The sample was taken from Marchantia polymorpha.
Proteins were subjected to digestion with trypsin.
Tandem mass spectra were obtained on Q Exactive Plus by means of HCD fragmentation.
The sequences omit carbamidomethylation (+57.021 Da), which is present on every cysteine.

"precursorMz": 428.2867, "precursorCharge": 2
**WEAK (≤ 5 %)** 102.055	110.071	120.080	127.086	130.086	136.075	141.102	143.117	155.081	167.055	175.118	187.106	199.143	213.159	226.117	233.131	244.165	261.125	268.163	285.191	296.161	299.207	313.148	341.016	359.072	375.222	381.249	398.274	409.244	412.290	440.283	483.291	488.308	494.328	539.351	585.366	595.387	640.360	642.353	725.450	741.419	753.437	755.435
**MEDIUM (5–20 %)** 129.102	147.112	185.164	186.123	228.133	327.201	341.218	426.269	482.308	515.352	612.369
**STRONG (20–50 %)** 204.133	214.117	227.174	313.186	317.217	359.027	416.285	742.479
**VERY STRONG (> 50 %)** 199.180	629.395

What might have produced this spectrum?
LLNVVIGK (almost certain, 99%)

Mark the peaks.
129.102 y1-H2O; 130.086 y1-NH3; 147.112 y1; 185.164 int VI-CO; 186.123 y2-H2O; 187.106 y2-NH3; 199.143 int VV; 199.180 a2; 204.133 y2; 213.159 int VI; 214.117 int NV; 227.174 b2; 228.133 int LN; 299.207 y3-H2O; 313.186 int NVV; 317.217 y3; 327.201 int LNV; 341.218 b3; 398.274 y4-H2O; 412.290 a4; 416.285 y4; 426.269 int LNVV; 440.283 b4; 515.352 y5; 539.351 b5; 612.369 y6-NH3; 629.395 y6; 725.450 y7-NH3; 742.479 y7

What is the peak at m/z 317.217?
Peak at m/z 317.217, assigned y3: the last 3 residues (IGK), charge 1+.

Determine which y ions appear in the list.
y1, y2, y3, y4, y5, y6 and y7.